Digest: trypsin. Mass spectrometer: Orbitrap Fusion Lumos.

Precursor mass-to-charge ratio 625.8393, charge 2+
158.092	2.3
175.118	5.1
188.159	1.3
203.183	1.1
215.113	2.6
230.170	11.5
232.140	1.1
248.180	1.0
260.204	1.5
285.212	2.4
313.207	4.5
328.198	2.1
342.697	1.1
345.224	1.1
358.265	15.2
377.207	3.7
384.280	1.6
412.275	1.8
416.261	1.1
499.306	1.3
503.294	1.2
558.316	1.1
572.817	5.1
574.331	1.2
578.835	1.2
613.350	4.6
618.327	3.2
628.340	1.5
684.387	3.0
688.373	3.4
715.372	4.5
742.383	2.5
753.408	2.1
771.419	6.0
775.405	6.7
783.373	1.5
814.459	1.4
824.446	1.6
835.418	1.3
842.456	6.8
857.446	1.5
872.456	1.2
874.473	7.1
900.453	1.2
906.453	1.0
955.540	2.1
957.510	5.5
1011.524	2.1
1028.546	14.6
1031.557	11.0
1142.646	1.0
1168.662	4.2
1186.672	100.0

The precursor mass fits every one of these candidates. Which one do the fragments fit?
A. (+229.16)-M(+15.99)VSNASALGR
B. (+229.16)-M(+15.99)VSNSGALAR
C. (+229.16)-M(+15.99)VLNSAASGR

Option A. Matches among the b and y ions: 12 for A, 6 for B and 5 for C.

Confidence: near certain
Fragment assignments: y1 = 175.118 | y2 = 232.140 | y3 = 345.224 | y4 = 416.261 | y5 = 503.294 | y6 = 574.331 | y7 = 688.373 | y8 = 775.405 | y9 = 874.473 | b1 = 377.207 | b6 = 835.418 | b7 = 906.453 | y1-NH3 = 158.092 | y2-NH3 = 215.113 | y3-NH3 = 328.198 | y9-NH3 = 857.446 | b2-CH4SO = 412.275 | b3-CH4SO = 499.306 | b4-CH4SO = 613.350 | b5-CH4SO = 684.387 | b6-CH4SO = 771.419 | b7-CH4SO = 842.456 | b8-CH4SO = 955.540 | whole tag = 230.170